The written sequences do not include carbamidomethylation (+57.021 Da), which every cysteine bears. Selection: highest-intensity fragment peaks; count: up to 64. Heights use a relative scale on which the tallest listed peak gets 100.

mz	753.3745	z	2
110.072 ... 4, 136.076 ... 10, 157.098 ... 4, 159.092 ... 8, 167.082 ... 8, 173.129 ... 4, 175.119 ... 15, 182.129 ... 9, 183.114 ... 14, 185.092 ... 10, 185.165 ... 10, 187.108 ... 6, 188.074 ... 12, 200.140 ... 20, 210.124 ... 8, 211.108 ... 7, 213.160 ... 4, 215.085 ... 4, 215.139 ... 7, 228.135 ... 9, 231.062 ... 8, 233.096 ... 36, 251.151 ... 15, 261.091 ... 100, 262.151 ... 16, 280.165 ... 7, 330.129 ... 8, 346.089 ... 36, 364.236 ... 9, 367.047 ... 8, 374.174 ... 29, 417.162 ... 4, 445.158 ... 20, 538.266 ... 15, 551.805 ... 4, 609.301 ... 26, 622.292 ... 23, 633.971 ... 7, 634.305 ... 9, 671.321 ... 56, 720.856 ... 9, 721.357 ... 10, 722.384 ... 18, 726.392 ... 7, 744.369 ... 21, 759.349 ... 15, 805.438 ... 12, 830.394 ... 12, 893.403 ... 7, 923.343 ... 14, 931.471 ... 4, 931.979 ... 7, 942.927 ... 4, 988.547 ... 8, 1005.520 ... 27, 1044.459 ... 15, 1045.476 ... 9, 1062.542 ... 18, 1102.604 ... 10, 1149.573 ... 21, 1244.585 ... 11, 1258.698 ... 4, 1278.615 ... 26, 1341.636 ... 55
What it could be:
#1 QVESGPWLAFESR | 99%
PTMs: none
Calculated monoisotopic mass: 1504.7310 Da
Cleavages seen: 9 of 12
Neutral mass: 1504.734 Da
Residues the ladder does not order: Q1-V2, P6-W7, F10-E11
Annotated peaks: 159.09 [imm(W)] | 175.12 [y_1] | 200.14 [a_2] | 210.12 [b_2-H2O] | 211.11 [b_2-NH3] | 228.14 [b_2] | 262.15 [y_2] | 538.27 [y_4] | 609.30 [y_5] | 722.38 [y_6] | 744.37 [parent-H2O^2] | 1005.52 [y_8] | 1062.54 [y_9] | 1149.57 [y_10] | 1244.59 [b_11] | 1278.62 [y_11]

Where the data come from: The sample under study is from Homo sapiens. These are HCD spectra.